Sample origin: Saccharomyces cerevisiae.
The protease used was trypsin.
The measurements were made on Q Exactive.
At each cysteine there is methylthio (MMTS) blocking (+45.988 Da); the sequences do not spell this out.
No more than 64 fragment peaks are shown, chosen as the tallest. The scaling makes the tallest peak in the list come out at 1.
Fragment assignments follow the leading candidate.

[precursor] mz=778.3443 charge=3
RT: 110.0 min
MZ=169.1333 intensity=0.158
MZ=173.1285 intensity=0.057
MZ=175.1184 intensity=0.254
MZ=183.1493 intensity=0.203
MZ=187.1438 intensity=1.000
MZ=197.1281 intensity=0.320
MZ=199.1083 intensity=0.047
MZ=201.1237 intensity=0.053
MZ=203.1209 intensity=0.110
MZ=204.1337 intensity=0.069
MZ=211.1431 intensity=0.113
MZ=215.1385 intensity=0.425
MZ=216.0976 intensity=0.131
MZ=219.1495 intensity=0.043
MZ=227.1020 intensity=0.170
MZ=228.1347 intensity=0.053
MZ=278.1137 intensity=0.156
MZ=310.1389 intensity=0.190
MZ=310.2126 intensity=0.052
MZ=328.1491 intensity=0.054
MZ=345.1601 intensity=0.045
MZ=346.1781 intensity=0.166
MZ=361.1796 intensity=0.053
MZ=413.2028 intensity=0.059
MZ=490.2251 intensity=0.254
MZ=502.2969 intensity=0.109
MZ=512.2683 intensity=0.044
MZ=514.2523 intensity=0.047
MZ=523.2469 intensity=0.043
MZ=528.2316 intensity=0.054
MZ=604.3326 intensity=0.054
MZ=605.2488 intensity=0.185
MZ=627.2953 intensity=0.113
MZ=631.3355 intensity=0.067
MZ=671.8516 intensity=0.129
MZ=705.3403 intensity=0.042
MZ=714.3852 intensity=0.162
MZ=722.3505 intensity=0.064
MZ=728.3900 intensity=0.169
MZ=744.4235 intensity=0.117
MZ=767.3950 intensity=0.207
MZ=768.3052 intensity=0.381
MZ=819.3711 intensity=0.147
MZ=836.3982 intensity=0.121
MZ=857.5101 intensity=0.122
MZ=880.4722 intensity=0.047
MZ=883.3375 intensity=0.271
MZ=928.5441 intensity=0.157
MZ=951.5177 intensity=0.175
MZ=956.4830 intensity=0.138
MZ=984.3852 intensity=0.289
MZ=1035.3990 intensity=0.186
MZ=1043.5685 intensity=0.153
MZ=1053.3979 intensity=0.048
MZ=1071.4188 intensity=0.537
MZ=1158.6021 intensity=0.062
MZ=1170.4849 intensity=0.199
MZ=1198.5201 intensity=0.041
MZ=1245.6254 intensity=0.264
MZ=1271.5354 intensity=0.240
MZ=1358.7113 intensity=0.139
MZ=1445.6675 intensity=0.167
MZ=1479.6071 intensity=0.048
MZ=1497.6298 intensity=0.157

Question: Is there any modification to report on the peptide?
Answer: No, nothing to report.

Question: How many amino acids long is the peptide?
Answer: Residue count: 20.

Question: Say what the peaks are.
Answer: 175.1184 = y1+ | 361.1796 = y3+ | 490.2251 = y4+ | 605.2488 = y5+ | 768.3052 = y6+ | 883.3375 = y7+ | 984.3852 = y8+ | 1071.4188 = y9+ | 1170.4849 = y10+ | 1271.5354 = y11+ | 1497.6298 = y13+ | 215.1385 = b2+ | 346.1781 = b3+ | 722.3505 = b6+ | 836.3982 = b7+ | 1053.3979 = y9-H2O+ | 1479.6071 = y13-H2O+ | 197.1281 = b2-H2O+ | 819.3711 = b7-NH3+ | 187.1438 = a2+ | 173.1285 = int. TV-CO | 199.1083 = int. PE-CO | 201.1237 = int. TV | 227.1020 = int. PE | 278.1137 = int. NY | 310.1389 = int. PET-H2O | 328.1491 = int. PET | 345.1601 = int. MVN | 514.2523 = int. PETVS

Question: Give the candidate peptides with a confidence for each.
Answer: TIMVNYNPETVSTDYDEADR
Match probability: 0.99
Close rivals: none